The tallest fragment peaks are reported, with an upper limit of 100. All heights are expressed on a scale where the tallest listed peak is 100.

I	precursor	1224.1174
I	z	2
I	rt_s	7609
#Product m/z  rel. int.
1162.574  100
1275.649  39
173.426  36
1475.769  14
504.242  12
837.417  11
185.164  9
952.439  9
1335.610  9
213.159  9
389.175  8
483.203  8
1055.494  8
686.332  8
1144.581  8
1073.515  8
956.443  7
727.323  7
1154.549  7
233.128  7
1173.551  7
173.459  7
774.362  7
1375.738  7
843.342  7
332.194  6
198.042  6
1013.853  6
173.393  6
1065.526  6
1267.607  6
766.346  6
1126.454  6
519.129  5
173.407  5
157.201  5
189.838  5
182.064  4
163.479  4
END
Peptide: VIVDGSDGTQTVLPLDSFVDGNAK
Estimated confidence: highly likely, 90%
Lower-ranked matches: none
Modifications: none
Formula: C106H171N27O39
Error: -1.0 ppm
Share of listed intensity explained: 59%
Residues whose order the peaks leave open: V1-I2, V3-D7, G8-Q10, S17-V19, D20-G21, N22-K24
Annotation: {"a2": 185.164, "b2": 213.159, "y3": 332.194, "y5": 504.242, "b7": 686.332, "y8": 837.417, "y9": 952.439, "b11-H2O": 1055.494, "y10": 1065.526, "b11": 1073.515, "y11-H2O": 1144.581, "b12-H2O": 1154.549, "y11": 1162.574, "y12": 1275.649, "y14": 1475.769}

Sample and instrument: Recorded for this sample: material: cell lysate; treatment: vehicle (DMSO); time: 4 h. Peptides were generated by digestion with trypsin. Mass spectrometer: Orbitrap Fusion.